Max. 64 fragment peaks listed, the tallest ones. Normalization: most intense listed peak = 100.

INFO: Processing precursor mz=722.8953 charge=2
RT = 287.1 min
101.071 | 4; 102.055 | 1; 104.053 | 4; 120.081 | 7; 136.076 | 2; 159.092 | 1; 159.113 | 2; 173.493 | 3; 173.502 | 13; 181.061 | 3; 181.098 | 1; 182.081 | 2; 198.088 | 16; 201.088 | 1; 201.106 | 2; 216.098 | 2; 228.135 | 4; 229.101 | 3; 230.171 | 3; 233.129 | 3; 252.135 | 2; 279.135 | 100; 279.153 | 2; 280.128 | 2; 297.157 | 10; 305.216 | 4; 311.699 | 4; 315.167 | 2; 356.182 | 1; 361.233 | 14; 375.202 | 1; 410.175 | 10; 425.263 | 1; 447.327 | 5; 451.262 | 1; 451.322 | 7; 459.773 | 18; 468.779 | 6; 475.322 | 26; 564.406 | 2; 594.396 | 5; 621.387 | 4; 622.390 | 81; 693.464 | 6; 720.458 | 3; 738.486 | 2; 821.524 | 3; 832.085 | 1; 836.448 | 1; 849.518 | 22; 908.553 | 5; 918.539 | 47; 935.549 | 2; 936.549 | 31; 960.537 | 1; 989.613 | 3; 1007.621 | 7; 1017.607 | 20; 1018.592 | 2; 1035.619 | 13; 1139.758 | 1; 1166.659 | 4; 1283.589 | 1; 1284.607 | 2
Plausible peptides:
1) [TMTpro]-GIFVQSVMPY - near certain
Modifications: a TMTpro tag on the N-terminus
Elemental formula: C62[13C]7H106N12[15N]2O17S
Explained intensity: 79%
Protein's organism: Mus musculus
Termini: one end was not made by the enzyme
Order not fixed by the main ion series: G1-I2, V4-Q5
Fragment annotation: 101.071 (Imm-Q), 104.053 (Imm-M), 120.081 (Imm-F), 136.076 (Imm-Y), 182.081 (y1), 198.088 (internal QS-H2O), 201.106 (internal MP-CO), 216.098 (internal QS), 228.135 (internal VQ), 229.101 (internal MP), 279.135 (y2), 297.157 (internal VQS-H2O), 305.216 (tag ion), 315.167 (internal VQS), 375.202 (internal FVQ), 410.175 (y3), 447.327 (a2), 475.322 (b2), 594.396 (a3), 622.390 (b3), 821.524 (a5), 849.518 (b5), 908.553 (a6), 918.539 (b6-H2O), 936.549 (b6), 1007.621 (a7), 1017.607 (b7-H2O), 1018.592 (b7-NH3), 1035.619 (b7), 1166.659 (b8)

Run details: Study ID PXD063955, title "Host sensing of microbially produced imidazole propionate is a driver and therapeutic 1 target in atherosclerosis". The analysed material came from Mus musculus. Protein digestion was performed with trypsin. Fragment spectra were generated by HCD and measured on Orbitrap Fusion.